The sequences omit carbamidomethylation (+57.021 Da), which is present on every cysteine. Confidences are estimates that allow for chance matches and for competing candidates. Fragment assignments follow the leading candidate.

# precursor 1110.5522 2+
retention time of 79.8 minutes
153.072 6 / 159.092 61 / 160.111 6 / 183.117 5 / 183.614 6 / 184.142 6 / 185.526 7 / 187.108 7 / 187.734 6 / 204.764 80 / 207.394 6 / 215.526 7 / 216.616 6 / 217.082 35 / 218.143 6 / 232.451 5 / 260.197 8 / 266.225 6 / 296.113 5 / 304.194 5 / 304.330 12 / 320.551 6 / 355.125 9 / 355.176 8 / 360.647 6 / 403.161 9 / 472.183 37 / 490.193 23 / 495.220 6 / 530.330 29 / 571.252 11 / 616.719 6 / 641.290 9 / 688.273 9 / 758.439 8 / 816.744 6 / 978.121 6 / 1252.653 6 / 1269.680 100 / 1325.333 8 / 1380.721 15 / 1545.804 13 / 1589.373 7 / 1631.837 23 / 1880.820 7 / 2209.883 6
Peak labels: 159.09 = W immonium, 187.11 = int. SV, 217.08 = b_2, 260.20 = y_2, 403.16 = b_3, 472.18 = b_4-H2O, 490.19 = b_4, 530.33 = y_5, 571.25 = b_5-H2O, 758.44 = y_7, 1252.65 = y_13-NH3, 1269.68 = y_13, 1380.72 = y_14-NH3, 1631.84 = y_16
Proposed peptide: SEWSVSFQPSGGNVEVNGVLK - very likely, 90%
PTMs: none | Precursor mass error: +1.8 ppm | Matched intensity: 56% | Cleavages seen: 8 of 20 | Precursor neutral mass: 2219.090 Da

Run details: Protease for the digest: trypsin. Which instrument? Q Exactive.